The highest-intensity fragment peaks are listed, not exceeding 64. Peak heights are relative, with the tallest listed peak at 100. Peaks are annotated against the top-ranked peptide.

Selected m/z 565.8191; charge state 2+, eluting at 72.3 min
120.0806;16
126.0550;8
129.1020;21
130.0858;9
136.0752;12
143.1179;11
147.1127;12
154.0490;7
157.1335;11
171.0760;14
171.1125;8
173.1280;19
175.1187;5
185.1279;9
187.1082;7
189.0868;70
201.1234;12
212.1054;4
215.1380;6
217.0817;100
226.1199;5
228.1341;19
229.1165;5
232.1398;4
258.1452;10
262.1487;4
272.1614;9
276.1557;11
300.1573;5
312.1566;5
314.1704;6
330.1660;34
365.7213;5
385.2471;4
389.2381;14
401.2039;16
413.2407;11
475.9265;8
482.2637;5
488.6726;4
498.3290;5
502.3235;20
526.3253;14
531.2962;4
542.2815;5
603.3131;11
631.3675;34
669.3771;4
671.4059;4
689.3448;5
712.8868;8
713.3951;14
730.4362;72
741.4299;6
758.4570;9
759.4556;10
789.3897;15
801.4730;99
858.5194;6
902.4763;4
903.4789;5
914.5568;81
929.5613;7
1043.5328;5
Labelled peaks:
147.11: y(1) +K
276.16: y(2) +E
389.24: y(3) +L
502.32: y(4) +I
631.37: y(5) +E
730.44: y(6) +V
365.72: y(6)++
801.47: y(7) +A
914.56: y(8) +L
217.08: b(2) +SE
330.17: b(3) +L
401.20: b(4) +A
129.10: y(1)-H2O
130.09: y(1)-NH3
258.15: y(2)-H2O
312.16: b(3)-H2O
482.26: b(5)-H2O
189.09: a(2)
143.12: internal-AV-CO
157.13: internal-LA-CO
171.11: internal-AV
185.13: internal-LA
201.12: internal-VE-CO
229.12: internal-VE
300.16: internal-AVE
314.17: internal-ELA
413.24: internal-ELAV
Proposed sequence: SELAVEILEK (very high)
Modified residues: none
Chemical formula: C50H87N11O18
Backbone bonds with an ion: 8 of 9
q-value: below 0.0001
Precursor neutral mass: 1129.624 Da
Order not shown by the fragments: S1-E2

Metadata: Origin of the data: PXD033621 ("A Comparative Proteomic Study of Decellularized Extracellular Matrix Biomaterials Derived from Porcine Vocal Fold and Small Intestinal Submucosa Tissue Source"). Species of origin: Sus scrofa. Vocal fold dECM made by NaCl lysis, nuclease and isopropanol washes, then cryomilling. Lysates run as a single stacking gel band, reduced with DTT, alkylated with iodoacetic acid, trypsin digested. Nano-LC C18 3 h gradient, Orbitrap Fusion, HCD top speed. Experimental condition: material: vocal fold; treatment: native (not decellularized). Cleaved with trypsin. Spectra were acquired on Orbitrap Fusion.